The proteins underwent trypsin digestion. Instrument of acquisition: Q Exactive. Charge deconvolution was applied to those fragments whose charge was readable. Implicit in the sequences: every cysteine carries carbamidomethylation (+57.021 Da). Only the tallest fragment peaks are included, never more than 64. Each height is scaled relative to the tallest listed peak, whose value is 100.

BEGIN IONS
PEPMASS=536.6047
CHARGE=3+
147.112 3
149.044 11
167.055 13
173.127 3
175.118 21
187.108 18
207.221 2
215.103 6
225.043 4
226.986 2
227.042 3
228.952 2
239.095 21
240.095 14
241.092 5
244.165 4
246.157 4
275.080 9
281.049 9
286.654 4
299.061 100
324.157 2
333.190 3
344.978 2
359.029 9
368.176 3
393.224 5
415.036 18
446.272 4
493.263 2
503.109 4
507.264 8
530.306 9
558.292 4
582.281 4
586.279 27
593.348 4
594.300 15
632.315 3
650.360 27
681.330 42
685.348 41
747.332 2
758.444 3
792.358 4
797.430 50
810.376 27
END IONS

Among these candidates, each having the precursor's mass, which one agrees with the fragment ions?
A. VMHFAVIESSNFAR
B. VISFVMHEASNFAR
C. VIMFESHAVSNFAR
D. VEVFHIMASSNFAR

Candidate A.

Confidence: confident
Marked peaks: 681.330 y6; 685.348 b6; 586.279 b5; 810.376 y7; 175.118 y1; 594.300 y5; 507.264 y4; 393.224 y3; 792.358 y7-H2O; 246.157 y2; 368.176 b3